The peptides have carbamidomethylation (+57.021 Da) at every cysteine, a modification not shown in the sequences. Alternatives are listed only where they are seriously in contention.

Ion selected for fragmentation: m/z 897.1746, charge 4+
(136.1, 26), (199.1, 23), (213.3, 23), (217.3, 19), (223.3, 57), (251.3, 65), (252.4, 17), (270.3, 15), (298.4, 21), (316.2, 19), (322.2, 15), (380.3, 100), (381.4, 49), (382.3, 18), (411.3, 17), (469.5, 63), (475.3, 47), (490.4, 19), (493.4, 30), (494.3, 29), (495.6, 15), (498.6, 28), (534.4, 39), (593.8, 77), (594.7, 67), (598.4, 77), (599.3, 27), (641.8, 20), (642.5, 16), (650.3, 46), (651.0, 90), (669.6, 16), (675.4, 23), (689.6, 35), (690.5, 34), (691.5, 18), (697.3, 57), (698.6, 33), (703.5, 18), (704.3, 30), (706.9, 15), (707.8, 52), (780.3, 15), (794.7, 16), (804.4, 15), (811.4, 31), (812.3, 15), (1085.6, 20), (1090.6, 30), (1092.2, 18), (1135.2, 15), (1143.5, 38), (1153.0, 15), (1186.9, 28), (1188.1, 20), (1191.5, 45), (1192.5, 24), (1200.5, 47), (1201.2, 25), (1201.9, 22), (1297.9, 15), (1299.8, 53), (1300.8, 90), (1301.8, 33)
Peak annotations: [(322.2, "y2+ +FR"), (469.5, "y3+ +F"), (598.4, "y4+ +E"), (697.3, "y5+ +V"), (811.4, "y6+ +N"), (593.8, "y9++ +PDY"), (1300.8, "y10+ +N"), (651.0, "y10++"), (1090.6, "y27+++"), (217.3, "b2+ +ES"), (316.2, "b3+ +V"), (704.3, "b6+ +LQF"), (1143.5, "b20++"), (1200.5, "b21++ +N"), (199.1, "b2-H2O+"), (411.3, "b4-H2O+"), (136.1, "imm(Y)"), (599.3, "y4+ iso1"), (812.3, "y6+ iso1"), (1301.8, "y10+ iso1")]
Putative peptide: ESVLQFHPQANIEAHHDSIMNPDYNVEFFR as its M+1 isotope
Est. probability: 0.75
Runners-up: ESVLQFHPQAN(+0.98)IEAHHDSIMNPDYNVEFFR (confidence 0.05)
Neutral mass: 3584.669 Da (M+1 peak)

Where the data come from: Organisms in this study: Homo sapiens and Mus musculus. Digested with trypsin. The spectra come from Orbitrap Fusion Lumos, and fragmentation was by HCD. MS2 resolution: low (0.5 m/z tolerance).